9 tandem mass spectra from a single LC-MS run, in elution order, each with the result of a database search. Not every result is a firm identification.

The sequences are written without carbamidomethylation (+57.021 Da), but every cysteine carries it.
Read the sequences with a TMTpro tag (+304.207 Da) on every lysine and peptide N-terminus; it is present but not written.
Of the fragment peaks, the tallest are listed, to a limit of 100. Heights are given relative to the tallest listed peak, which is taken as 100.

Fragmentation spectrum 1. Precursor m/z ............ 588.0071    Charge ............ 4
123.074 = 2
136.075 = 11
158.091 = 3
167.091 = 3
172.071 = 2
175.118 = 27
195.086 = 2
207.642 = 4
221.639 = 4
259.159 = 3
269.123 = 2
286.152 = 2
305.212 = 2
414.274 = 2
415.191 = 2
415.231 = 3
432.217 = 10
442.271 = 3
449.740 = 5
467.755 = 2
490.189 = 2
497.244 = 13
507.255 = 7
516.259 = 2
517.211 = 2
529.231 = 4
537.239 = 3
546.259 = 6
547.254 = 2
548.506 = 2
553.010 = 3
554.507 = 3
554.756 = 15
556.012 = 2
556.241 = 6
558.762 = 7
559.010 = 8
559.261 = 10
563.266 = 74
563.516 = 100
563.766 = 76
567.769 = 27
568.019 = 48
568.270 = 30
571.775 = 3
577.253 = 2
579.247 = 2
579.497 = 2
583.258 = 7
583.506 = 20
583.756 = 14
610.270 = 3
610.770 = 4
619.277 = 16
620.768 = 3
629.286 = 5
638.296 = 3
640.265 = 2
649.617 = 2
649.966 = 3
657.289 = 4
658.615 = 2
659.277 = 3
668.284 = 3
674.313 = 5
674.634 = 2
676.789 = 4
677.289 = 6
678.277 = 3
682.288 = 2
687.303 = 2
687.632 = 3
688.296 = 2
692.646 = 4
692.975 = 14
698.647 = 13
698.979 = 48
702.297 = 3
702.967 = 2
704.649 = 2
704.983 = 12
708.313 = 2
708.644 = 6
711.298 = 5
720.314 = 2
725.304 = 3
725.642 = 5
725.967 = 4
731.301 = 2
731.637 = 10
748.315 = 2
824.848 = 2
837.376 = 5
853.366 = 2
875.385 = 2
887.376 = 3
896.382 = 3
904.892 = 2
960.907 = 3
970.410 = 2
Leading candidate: HSGSRS(+79.97)DEDRYQNGAER selected as M+1
Chance of being right: 0.75
Other possibilities: HS(+79.97)GSRSDEDRYQNGAER selected as M+1 - 0.15; HSGS(+79.97)RSDEDRYQNGAER selected as M+1 - 0.05
The peaks do not settle the modification site.
Fragment matches (top candidate): y1 at 175.118, y4 at 432.217, y5 at 546.259, y6 at 674.313, y7 at 837.376, y8^2+ at 497.244, y9^2+ at 554.756, y10^2+ at 619.277, y11^2+ at 676.789, b1 at 442.271, b1^2+ at 221.639, b5^2+ at 415.231, b7^2+ at 556.241, b8^2+ at 620.768, b9^2+ at 678.277, b14^3+ at 658.615, b15^3+ at 682.288, b16^3+ at 725.304, y1-NH3 at 158.091, y2-H2O at 286.152, y4-NH3 at 415.191, y5-NH3 at 529.231, y6-NH3 at 657.289, y10-H2O^2+ at 610.270, y10-NH3^2+ at 610.770, y11-NH3^2+ at 668.284, y12-H3PO4^2+ at 711.298, y16-H3PO4^2+ at 904.892, b6-H3PO4^2+ at 449.740, b7-H3PO4^2+ at 507.255, b8-H3PO4^2+ at 571.775, b9-H3PO4^2+ at 629.286, a1 at 414.274, prec-H3PO4^4+ at 563.266, prec-H2O^4+ at 583.258, prec-NH3^4+ at 583.506, Imm-Y at 136.075, intact tag at 305.212, prec-H3PO4^4+ isotope at 563.516, prec-H3PO4^4+ 2nd isotope at 563.766, prec-NH3^4+ isotope at 583.756, y11^2+ isotope at 677.289, b16^3+ isotope at 725.642

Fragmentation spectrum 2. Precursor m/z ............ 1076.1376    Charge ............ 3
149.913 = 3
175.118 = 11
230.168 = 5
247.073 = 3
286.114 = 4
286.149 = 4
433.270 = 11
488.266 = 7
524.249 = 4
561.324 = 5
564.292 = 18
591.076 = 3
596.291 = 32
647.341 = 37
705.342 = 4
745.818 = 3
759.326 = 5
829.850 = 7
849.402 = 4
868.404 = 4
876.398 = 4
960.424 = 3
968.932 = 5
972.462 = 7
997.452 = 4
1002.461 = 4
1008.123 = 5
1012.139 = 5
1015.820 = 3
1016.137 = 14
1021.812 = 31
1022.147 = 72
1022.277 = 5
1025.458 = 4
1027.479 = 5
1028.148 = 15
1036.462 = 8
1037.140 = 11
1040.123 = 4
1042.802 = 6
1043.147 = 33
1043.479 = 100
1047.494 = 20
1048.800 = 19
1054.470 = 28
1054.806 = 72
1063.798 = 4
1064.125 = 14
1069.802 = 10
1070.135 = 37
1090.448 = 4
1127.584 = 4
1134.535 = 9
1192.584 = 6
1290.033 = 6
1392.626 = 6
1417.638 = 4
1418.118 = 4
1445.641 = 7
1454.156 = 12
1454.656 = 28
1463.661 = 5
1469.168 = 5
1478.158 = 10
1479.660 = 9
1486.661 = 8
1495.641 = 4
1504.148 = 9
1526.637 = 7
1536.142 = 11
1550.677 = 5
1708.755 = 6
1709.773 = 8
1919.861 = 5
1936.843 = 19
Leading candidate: QQNSGRM(+15.99)S(+79.97)PMGTASGSNSPTSDSASVQR selected as M+1
Chance of being right: 0.90
Fragment matches: y1 at 175.118, y6 at 647.341, y8 at 849.402, y10 at 1047.494, y10^2+ at 524.249, y11 at 1134.535, y14 at 1392.626, y15 at 1479.660, y16 at 1550.677, y18 at 1708.755, y20 at 1936.843, y20^2+ at 968.932, b1 at 433.270, b2 at 561.324, b6^2+ at 488.266, b10^2+ at 759.326, b22^2+ at 1290.033, y2-NH3 at 286.149, y20-NH3^2+ at 960.424, b8-H3PO4^2+ at 596.291, b12-NH3^2+ at 829.850, b14-H3PO4^2+ at 868.404, b17-H3PO4^2+ at 997.452, prec-H3PO4^3+ at 1043.147, prec-CH4SO^3+ at 1054.470, prec-H2O^3+ at 1069.802, prec-NH3^3+ at 1070.135, prec-H3PO4^3+ isotope at 1043.479, prec-CH4SO^3+ isotope at 1054.806, y18 isotope at 1709.773

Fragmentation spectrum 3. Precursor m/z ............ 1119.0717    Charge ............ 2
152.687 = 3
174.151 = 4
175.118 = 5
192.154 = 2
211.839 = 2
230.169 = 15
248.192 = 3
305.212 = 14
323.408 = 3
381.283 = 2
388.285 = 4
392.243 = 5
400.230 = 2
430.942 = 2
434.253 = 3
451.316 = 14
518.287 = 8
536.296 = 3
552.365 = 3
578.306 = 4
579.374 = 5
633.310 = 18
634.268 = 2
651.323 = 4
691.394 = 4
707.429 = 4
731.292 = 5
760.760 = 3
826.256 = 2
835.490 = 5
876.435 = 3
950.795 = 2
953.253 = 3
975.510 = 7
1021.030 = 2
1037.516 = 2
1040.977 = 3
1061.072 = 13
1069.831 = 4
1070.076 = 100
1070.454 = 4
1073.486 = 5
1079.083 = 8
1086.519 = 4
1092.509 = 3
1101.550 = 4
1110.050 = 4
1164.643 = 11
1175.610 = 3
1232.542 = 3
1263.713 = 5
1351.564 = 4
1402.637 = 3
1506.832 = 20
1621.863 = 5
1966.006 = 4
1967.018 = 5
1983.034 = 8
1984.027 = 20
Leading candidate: SGS(+79.97)N(+0.98)GSVVSLEQQQK
Chance of being right: 0.90
Fragment matches: y1 at 451.316, y2 at 579.374, y3 at 707.429, y4 at 835.490, y7 at 1164.643, y8 at 1263.713, y11 at 1506.832, y12 at 1621.863, b1 at 392.243, b4 at 731.292, b8 at 1073.486, b11 at 1402.637, b3-H3PO4 at 518.287, b4-H3PO4 at 633.310, b7-H3PO4 at 876.435, b8-H3PO4 at 975.510, b10-H3PO4 at 1175.610, prec-H3PO4^2+ at 1070.076, prec-H2O^2+ at 1110.050, intact tag at 305.212

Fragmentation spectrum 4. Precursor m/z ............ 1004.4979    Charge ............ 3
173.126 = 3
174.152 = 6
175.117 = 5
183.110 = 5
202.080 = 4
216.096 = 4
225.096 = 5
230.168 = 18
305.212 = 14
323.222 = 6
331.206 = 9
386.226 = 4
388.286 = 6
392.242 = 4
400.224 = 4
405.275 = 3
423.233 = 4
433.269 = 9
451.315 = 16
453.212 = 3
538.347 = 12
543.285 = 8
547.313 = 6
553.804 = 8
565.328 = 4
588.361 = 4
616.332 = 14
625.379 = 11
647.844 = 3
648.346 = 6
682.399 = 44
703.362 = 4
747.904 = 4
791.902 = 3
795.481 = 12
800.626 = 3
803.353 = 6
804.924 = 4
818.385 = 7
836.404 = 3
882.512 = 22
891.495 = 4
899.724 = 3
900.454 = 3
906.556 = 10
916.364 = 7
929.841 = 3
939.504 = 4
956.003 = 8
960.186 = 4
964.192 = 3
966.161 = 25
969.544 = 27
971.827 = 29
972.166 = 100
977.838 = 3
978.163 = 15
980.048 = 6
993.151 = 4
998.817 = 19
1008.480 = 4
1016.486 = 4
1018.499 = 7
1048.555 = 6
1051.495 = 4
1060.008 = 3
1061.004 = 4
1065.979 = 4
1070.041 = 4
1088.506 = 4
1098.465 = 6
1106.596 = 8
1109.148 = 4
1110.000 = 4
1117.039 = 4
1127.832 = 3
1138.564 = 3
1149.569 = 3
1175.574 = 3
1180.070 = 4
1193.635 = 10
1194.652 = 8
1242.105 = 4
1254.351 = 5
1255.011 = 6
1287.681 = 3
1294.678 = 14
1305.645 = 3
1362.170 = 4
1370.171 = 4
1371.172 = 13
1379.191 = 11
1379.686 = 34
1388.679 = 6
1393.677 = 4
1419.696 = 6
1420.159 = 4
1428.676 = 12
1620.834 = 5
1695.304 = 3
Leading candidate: QNS(+79.97)SDSISSLNSITSHSSIGSSK
Chance of being right: 0.85
Other possibilities: QNSS(+79.97)DSISSLNSITSHSSIGSSK - 0.10
The peaks do not settle the modification site.
Fragment matches (top candidate): y1 at 451.315, y2 at 538.347, y3 at 625.379, y4 at 682.399, y5 at 795.481, y6 at 882.512, y7 at 969.544, y8 at 1106.596, y8^2+ at 553.804, y9 at 1193.635, y10 at 1294.678, y10^2+ at 647.844, y12^2+ at 747.904, y13^2+ at 804.924, y18^2+ at 1048.555, b1 at 433.269, b2 at 547.313, b5 at 916.364, b3-H3PO4 at 616.332, b4-H3PO4 at 703.362, b5-H3PO4 at 818.385, b7-H3PO4 at 1018.499, b7-H2O at 1098.465, b10-H3PO4 at 1305.645, b11-H3PO4 at 1419.696, b17-H3PO4^2+ at 1016.486, b18-H3PO4^2+ at 1060.008, a1 at 405.275, prec-H3PO4^3+ at 971.827, prec-NH3^3+ at 998.817, intact tag at 305.212

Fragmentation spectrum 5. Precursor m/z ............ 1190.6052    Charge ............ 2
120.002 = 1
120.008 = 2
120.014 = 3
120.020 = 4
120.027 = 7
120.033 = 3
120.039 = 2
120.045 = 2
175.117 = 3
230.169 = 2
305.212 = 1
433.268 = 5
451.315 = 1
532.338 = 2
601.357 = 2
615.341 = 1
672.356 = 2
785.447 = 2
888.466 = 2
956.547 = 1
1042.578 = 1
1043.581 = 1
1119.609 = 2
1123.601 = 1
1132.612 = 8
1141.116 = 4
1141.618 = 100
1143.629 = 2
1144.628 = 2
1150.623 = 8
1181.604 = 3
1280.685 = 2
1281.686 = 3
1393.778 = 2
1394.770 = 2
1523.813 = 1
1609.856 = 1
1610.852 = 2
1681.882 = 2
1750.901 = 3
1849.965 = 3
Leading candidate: QVS(+79.97)ASELHTSGILGPETLR selected as M+1
Chance of being right: 0.80
Other possibilities: QVSAS(+79.97)ELHTSGILGPETLR selected as M+1 - 0.15
The peaks do not settle the modification site.
Fragment matches (top candidate): y1 at 175.117, y5 at 615.341, y6 at 672.356, y7 at 785.447, y10 at 1042.578, y11 at 1143.629, y12 at 1280.685, y13 at 1393.778, y15 at 1609.856, b1 at 433.268, b2 at 532.338, b3-H3PO4 at 601.357, b6-H3PO4 at 888.466, prec-H3PO4^2+ at 1141.116, prec-NH3^2+ at 1181.604, intact tag at 305.212, y10 isotope at 1043.581, prec-H3PO4^2+ isotope at 1141.618, y11 isotope at 1144.628, y12 isotope at 1281.686, y13 isotope at 1394.770, y15 isotope at 1610.852

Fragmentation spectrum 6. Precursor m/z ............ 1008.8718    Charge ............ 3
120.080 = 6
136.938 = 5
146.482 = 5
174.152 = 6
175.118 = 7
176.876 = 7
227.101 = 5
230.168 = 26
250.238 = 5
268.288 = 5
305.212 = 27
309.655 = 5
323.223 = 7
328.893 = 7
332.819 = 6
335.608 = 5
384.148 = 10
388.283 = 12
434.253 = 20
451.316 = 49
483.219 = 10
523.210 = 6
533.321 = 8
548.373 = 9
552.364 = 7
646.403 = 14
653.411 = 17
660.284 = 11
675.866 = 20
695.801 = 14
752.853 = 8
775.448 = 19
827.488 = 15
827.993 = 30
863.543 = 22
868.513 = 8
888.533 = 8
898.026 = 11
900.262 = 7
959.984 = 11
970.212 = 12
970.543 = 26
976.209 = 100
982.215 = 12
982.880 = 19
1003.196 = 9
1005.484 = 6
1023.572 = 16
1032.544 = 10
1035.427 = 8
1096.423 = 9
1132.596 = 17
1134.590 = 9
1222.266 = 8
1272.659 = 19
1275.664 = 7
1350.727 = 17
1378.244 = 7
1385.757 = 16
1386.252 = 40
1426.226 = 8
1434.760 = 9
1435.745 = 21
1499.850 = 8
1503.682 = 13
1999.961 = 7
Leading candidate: EVIEIEDAS(+79.97)PTKCPITTK selected as M+1
Chance of being right: 0.99
Fragment matches: y1 at 451.316, y2 at 552.364, y3 at 653.411, y5 at 863.543, y6 at 1023.572, y9^2+ at 827.488, b1 at 434.253, b2 at 533.321, b3 at 646.403, b4 at 775.448, b5 at 888.533, b7 at 1132.596, b9-H3PO4 at 1272.659, intact tag at 305.212, y9^2+ isotope at 827.993

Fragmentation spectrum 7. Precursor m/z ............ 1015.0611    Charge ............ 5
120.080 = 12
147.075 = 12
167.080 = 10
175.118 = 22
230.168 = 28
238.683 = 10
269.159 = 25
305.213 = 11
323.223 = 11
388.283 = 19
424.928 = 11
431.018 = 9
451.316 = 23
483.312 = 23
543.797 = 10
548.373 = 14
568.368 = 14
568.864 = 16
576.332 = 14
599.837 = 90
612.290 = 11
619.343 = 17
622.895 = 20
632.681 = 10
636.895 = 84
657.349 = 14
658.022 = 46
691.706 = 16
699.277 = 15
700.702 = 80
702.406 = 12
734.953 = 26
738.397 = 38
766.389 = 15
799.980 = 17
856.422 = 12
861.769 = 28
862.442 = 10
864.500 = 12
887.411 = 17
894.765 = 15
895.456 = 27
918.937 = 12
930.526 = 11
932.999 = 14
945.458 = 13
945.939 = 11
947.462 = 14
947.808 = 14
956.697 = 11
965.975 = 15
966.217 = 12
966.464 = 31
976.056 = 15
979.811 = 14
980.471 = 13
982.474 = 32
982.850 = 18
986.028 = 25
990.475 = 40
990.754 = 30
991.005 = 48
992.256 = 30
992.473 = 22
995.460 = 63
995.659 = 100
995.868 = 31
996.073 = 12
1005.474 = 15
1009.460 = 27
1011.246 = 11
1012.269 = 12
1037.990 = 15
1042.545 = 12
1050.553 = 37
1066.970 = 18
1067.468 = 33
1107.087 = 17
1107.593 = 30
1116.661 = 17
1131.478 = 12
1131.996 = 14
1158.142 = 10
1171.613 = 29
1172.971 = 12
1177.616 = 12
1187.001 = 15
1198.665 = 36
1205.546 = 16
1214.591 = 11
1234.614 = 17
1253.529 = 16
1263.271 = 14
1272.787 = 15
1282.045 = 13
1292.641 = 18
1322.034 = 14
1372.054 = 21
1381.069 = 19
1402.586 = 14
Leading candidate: LKDLGHPVEEEDELES(+79.97)GDQEDEDDESEDPGKDLDHI selected as M+1
Chance of being right: 0.85
Other possibilities: LKDLGHPVEEEDELES(+79.97)GDQ(+0.98)EDEDDESEDPGKDLDHI - 0.10
The extra dalton could be deamidation or an isotope peak.
Fragment matches (top candidate): y2 at 269.159, y5 at 612.290, y8 at 1198.665, y8^2+ at 599.837, y9^2+ at 657.349, y13^2+ at 887.411, y15^2+ at 1009.460, y16^2+ at 1066.970, y17^2+ at 1131.478, b3^2+ at 483.312, b5^2+ at 568.368, b6 at 1272.787, b6^2+ at 636.895, b6^3+ at 424.928, b8^2+ at 734.953, b10^3+ at 576.332, b11^3+ at 619.343, b12^2+ at 986.028, b13^2+ at 1050.553, b13^3+ at 700.702, b14^2+ at 1107.087, b14^3+ at 738.397, b15^2+ at 1171.613, y18-NH3^2+ at 1187.001, internal PVEEED at 699.277, internal DPGK at 702.406, intact tag at 305.213, b5^2+ isotope at 568.864, y16^2+ isotope at 1067.468, b14^2+ isotope at 1107.593

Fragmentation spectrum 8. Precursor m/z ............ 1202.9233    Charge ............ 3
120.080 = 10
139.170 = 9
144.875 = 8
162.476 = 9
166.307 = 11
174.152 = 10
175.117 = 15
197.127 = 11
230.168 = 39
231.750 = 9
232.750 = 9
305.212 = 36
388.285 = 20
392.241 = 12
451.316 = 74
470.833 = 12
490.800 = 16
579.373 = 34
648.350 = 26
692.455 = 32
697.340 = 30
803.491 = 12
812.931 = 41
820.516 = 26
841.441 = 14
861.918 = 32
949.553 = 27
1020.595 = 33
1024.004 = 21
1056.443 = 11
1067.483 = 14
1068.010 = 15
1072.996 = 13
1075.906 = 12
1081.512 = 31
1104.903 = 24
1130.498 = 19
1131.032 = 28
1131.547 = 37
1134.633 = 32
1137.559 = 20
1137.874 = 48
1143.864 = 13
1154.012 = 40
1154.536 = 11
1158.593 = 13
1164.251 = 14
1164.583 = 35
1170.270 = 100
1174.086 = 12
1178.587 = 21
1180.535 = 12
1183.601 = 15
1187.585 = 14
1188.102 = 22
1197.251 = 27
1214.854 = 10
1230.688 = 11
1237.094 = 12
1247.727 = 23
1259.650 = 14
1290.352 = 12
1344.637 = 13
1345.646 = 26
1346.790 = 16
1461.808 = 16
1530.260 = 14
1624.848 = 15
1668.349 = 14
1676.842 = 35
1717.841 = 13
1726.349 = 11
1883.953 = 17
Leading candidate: SSKS(+79.97)AEDLTDGSYDDVLNAEQLQK selected as M+1
Chance of being right: 0.50
Other possibilities: SS(+79.97)KSAEDLTDGSYDDVLNAEQLQK selected as M+1 - 0.35; S(+79.97)SKSAEDLTDGSYDDVLNAEQLQK selected as M+1 - 0.15
The peaks do not settle the modification site.
Fragment matches (top candidate): y1 at 451.316, y2 at 579.373, y3 at 692.455, y4 at 820.516, y5 at 949.553, y6 at 1020.595, y7 at 1134.633, y8 at 1247.727, y9 at 1346.790, y10 at 1461.808, y14 at 1883.953, y18^2+ at 1164.583, b1 at 392.241, b7^2+ at 697.340, b10^2+ at 861.918, b14^2+ at 1072.996, b15^2+ at 1130.498, y4-NH3 at 803.491, y8-NH3 at 1230.688, b4-H3PO4^2+ at 490.800, b7-H3PO4^2+ at 648.350, b10-H3PO4 at 1624.848, b10-H3PO4^2+ at 812.931, b11-H3PO4^2+ at 841.441, b14-H3PO4^2+ at 1024.004, b15-H3PO4^2+ at 1081.512, b16-H3PO4^2+ at 1131.032, b17-H3PO4^2+ at 1187.585, b20-H3PO4^2+ at 1344.637, intact tag at 305.212

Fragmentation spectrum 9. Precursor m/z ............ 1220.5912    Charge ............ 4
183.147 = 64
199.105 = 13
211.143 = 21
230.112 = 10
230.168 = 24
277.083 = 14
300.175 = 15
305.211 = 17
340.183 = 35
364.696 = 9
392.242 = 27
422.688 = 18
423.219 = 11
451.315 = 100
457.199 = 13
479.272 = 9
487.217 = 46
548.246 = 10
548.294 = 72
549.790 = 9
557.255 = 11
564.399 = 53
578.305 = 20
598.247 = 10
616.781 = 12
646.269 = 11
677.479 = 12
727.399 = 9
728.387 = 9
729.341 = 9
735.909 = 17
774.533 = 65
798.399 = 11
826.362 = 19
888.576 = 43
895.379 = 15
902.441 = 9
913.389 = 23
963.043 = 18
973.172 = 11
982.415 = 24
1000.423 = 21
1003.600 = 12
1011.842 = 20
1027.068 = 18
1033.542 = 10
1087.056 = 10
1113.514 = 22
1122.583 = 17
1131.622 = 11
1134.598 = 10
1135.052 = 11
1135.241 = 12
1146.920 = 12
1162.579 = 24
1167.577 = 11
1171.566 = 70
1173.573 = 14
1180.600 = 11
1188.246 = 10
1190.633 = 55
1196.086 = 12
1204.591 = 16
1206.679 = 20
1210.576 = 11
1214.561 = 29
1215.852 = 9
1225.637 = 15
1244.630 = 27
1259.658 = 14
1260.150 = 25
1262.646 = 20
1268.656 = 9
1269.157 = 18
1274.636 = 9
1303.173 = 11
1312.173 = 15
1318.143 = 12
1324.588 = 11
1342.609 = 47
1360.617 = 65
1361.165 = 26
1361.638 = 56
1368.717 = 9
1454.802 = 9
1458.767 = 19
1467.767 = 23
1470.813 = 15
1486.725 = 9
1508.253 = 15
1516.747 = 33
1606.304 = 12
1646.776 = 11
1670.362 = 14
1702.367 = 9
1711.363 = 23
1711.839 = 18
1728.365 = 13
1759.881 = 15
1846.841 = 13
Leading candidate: SSS(+79.97)PTSSLTQPIEM(+15.99)PTLSSS(+79.97)PTEERPTVGPGQQDNPLLK selected as M+1
Chance of being right: 0.75
Other possibilities: SSS(+79.97)PTSSLTQPIEM(+15.99)PTLSS(+79.97)SPTEERPTVGPGQQDNPLLK selected as M+1 - 0.15
The peaks do not settle the modification site.
Fragment matches (top candidate): y1 at 451.315, y2 at 564.399, y3 at 677.479, y4 at 774.533, y5 at 888.576, y6 at 1003.600, y11 at 1470.813, y11^2+ at 735.909, y16^2+ at 1027.068, y19^2+ at 1190.633, y22^2+ at 1361.165, y25^2+ at 1516.747, y29^3+ at 1173.573, b1 at 392.242, b2 at 479.272, b3 at 646.269, b10 at 1360.617, b14 at 1846.841, y11-NH3^2+ at 727.399, y21-H3PO4^2+ at 1268.656, y22-H3PO4^2+ at 1312.173, y23-H3PO4^2+ at 1368.717, y25-H3PO4^2+ at 1467.767, y25-NH3^2+ at 1508.253, b3-H3PO4 at 548.294, b5-H2O at 826.362, b6-H2O at 913.389, b7-H2O at 1000.423, b8-H3PO4 at 1033.542, b8-H2O at 1113.514, b9-H3PO4 at 1134.598, b9-H2O at 1214.561, b10-H3PO4 at 1262.646, b10-H2O at 1342.609, internal PI-CO at 183.147, internal PT at 199.105, internal PI at 211.143, internal TQ at 230.112, internal EM(+15.99) at 277.083, internal PIE at 340.183, internal PIEM(+15.99) at 487.217, intact tag at 305.211, y21-H3PO4^2+ isotope at 1269.157

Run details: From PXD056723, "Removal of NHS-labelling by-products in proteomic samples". The study's record names Homo sapiens and Bos taurus. Sample details: strain: Expi293; material: cell line tryptic peptides; treatment: pooled quench conditions; extract: phosphopeptide enriched (Zr IMAC); pooled channels: Tris, hydroxylamine, methylamine quench. The digest was prepared with trypsin. MS instrument: Orbitrap Ascend | fragmentation: HCD.